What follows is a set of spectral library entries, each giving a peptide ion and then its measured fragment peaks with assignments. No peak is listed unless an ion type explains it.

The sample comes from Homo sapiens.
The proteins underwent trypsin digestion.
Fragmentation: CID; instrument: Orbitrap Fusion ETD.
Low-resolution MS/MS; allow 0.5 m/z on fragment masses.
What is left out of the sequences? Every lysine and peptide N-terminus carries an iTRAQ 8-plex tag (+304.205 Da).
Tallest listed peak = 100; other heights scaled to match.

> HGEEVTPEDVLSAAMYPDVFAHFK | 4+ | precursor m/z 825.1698
451.37; I=37 "y1"
649.85; I=49 "b9++"
699.38; I=99 "b10++"
755.93; I=78 "b11++"
799.90; I=34 "b12++"
806.41; I=90 "y4"
850.97; I=51 "y12++"
870.46; I=100 "b14++"
894.46; I=89 "y13++"
935.95; I=44 "b15++"
951.50; I=38 "y14++"
957.52; I=33 "b6"
How sure: almost certain

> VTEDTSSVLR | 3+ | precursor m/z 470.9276
288.22; I=12 "y2"
370.28; I=9 "y3-NH3"
387.27; I=9 "y3"
404.27; I=16 "b1"
425.76; I=23 "b5++"
464.93; I=100 "precursor-H2O+++"
495.23; I=7 "y9-H2O++"
561.34; I=13 "y5"
618.83; I=10 "b9++"
How sure: almost certain